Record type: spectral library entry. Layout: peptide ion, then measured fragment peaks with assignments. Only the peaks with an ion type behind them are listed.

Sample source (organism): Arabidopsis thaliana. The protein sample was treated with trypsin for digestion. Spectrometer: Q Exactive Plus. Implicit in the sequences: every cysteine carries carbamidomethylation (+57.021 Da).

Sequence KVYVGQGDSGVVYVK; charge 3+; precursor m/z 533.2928
[101.071, 226] (imm. Q),
[127.050, 72] (internal SG-H2O),
[129.103, 1000] (y(1)-H2O),
[130.086, 265] (y(1)-NH3),
[136.075, 512] (imm. Y),
[145.060, 82] (internal SG),
[147.112, 511] (y(1)),
[158.092, 61] (internal GQ-CO),
[186.088, 246] (internal GQ),
[228.171, 152] (b(2)),
[235.142, 289] (internal VY-CO),
[246.182, 333] (y(2)),
[256.167, 116] (internal GVV),
[263.139, 339] (internal VY),
[343.197, 72] (internal SGVV),
[358.135, 60] (internal GQGD),
[362.209, 83] (internal VYV),
[373.221, 57] (b(3)-H2O),
[391.234, 201] (b(3)),
[409.244, 449] (y(3)),
[419.230, 113] (internal VYVG),
[462.311, 108] (a(4)),
[490.300, 299] (b(4)),
[508.309, 542] (y(4)),
[547.327, 209] (b(5)),
[607.373, 146] (y(5)),
[664.402, 377] (y(6)),
[751.442, 361] (y(7)),
[847.431, 123] (b(8)),
[866.465, 108] (y(8)),
[905.476, 78] (y(9)-H2O),
[923.494, 190] (y(9)),
[991.480, 57] (b(10))
Certainty: 99%